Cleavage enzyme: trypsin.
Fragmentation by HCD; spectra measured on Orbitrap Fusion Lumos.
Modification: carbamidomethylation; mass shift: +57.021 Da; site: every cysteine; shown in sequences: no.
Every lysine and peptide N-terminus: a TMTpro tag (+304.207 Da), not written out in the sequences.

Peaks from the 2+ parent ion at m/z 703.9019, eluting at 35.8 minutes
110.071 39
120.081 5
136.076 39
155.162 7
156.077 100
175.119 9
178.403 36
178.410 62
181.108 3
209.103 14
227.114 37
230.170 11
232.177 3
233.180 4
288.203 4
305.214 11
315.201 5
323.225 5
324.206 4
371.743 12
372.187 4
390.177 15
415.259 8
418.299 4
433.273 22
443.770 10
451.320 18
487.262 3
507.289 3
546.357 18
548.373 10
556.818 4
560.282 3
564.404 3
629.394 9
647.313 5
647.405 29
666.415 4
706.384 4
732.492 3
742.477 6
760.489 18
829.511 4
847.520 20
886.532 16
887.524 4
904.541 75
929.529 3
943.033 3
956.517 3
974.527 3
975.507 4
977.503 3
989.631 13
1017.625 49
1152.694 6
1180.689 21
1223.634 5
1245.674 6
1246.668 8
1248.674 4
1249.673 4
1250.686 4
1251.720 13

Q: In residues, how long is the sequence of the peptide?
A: A total of 10 residues.

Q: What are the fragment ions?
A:
156.077,y1 +H
227.114,y2 +A
390.177,y3 +Y
560.282,y5 +GI
647.313,y6 +S
974.527,y9 +LTL
433.273,b1 +Q
546.357,b2 +L
647.405,b3 +T
760.489,b4 +L
847.520,b5 +S
904.541,b6 +G
1017.625,b7 +I
1180.689,b8 +Y
1251.720,b9 +A
209.103,y2-H2O
956.517,y9-H2O
629.394,b3-H2O
742.477,b4-H2O
829.511,b5-H2O
886.532,b6-H2O
887.524,b6-NH3
732.492,a4
989.631,a7
1152.694,a8
110.071,imm H
136.076,imm Y
305.214,tag ion

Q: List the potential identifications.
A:
1) QLTLSGIYAH: almost certain

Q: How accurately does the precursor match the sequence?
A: Expected m/z 703.9018; deviation +0.2 ppm.

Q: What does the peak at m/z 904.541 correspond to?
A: That's b6 at m/z 904.541, in other words the first 6 residues (QLTLSG), charge 1+.

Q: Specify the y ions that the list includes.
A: y1, y2, y3, y5, y6 and y9.